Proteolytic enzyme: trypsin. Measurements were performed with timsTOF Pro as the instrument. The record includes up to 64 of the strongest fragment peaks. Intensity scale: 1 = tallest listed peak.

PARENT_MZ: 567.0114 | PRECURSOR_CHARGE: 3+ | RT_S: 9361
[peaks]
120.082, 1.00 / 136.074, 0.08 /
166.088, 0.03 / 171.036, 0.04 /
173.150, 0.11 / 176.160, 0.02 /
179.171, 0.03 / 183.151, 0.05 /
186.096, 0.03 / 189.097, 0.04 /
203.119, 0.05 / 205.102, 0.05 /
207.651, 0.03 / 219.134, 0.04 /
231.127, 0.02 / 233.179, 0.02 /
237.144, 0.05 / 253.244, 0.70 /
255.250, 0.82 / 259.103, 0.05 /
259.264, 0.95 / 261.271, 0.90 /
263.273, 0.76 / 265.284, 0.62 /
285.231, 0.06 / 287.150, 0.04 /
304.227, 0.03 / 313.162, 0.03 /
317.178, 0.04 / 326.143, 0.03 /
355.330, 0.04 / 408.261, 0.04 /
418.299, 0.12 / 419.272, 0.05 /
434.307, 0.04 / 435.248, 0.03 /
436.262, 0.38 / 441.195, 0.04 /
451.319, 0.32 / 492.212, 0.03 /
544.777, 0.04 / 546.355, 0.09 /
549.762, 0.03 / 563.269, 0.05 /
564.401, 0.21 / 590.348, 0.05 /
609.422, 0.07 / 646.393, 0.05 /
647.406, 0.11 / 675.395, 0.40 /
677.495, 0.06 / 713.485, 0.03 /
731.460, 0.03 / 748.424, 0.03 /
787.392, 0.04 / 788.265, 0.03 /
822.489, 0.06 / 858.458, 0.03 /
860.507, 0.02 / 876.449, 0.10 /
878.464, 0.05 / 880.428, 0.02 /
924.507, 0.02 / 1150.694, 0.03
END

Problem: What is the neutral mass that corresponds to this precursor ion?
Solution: Result 1698.012 Da; calc: (m/z − 1.00728) × 3.

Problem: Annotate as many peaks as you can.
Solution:
ion	m/z
y1 +K(tmtpro)	451.32
y2 +L	564.40
y3 +L	677.50
b1 +(tmtpro)-I	418.30
b2 +Q	546.36
b3 +E	675.40
a3	647.41
imm. F	120.08

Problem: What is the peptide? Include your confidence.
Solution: (tmtpro)-IQEFEALLK(tmtpro) (probable)

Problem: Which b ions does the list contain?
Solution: b1, b2 and b3.